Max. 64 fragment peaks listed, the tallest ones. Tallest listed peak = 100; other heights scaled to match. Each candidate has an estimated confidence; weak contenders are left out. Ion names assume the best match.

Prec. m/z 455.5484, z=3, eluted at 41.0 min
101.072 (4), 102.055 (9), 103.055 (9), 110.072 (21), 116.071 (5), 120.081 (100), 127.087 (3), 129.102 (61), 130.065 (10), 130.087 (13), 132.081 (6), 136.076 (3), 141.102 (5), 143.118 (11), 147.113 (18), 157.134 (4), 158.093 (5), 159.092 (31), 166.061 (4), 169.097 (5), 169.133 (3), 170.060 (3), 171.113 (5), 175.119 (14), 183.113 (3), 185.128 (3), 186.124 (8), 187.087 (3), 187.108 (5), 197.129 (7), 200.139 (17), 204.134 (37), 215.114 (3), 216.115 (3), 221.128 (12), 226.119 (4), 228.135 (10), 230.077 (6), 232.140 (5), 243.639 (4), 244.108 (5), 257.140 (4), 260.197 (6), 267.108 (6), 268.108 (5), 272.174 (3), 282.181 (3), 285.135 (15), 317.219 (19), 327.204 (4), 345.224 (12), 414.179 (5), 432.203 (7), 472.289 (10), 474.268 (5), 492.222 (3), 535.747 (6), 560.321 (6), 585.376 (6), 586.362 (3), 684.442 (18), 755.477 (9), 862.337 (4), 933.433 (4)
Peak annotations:
147.113	y1+
204.134	y2+
317.219	y3+
560.321	y5+
933.433	y8+
535.747	y9++
432.203	b3+
862.337	b7+
129.102	y1-H2O+
130.087	y1-NH3+
186.124	y2-H2O+
187.108	y2-NH3+
243.639	y4-NH3++
143.118	internal IG-CO
171.113	internal IG
216.115	internal GW-CO
244.108	internal GW
257.140	internal FH-CO
267.108	internal HE
285.135	internal FH
414.179	internal FHE
102.055	imm(E)
110.072	imm(H)
120.081	imm(F)
159.092	imm(W)
Matches:
1. FFHEEDGWIGK (almost certain)
Chemical formula: C65H85N15O18; Theoretical neutral mass: 1363.6197 Da; Precursor error: +2.7 ppm; Intensity explained: 62%; Bonds covered: 7 of 10; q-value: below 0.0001; Observed mass: 1363.623 Da; Residues whose order the peaks leave open: E4-D6

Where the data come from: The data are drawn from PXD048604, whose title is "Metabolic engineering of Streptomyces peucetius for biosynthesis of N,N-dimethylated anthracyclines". Sample source (organism): Streptomyces peucetius subsp. caesius. Proteolytic enzyme: trypsin. MS instrument: Q Exactive HF | fragmentation: HCD.